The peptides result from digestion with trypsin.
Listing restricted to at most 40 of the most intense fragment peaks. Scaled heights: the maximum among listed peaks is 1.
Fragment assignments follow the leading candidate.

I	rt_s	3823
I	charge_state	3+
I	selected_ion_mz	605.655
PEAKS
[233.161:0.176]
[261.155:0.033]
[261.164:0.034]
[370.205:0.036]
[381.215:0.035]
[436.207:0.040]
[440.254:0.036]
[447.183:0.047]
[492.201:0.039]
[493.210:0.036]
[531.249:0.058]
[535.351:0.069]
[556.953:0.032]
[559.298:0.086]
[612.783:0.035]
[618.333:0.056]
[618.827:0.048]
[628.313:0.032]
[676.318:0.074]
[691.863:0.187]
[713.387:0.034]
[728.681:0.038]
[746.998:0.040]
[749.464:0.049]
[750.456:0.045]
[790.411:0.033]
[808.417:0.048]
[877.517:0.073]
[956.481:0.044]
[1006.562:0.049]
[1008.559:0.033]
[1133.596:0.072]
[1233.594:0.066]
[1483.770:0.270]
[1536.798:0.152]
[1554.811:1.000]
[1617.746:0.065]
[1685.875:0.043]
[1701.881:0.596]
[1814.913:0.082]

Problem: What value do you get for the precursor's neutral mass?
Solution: 1813.943 Da. Working: subtract the proton mass 1.00728 from the m/z, then multiply by 3.

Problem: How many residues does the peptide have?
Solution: It has 15 residues.

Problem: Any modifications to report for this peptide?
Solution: The answer is no.

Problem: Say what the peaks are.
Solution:
ion	m/z
y4	535.35
y6 +VD	749.46
y7 +Q	877.52
y8 +E	1006.56
y10^2 +TQ	618.33
y11^2 +F	691.86
y12 +T	1483.77
y13 +A	1554.81
y14 +F	1701.88
b2 +IF	261.16
y9-NH3^2	559.30
y13-H2O	1536.80
a2	233.16

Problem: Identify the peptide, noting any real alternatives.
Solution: IFATFTQEQVDKIFK (confident)

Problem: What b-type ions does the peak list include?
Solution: b2.

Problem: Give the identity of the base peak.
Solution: At m/z 1554.811 the ion is y13, which denotes the last 13 residues (ATFTQEQVDKIFK), charge 1+.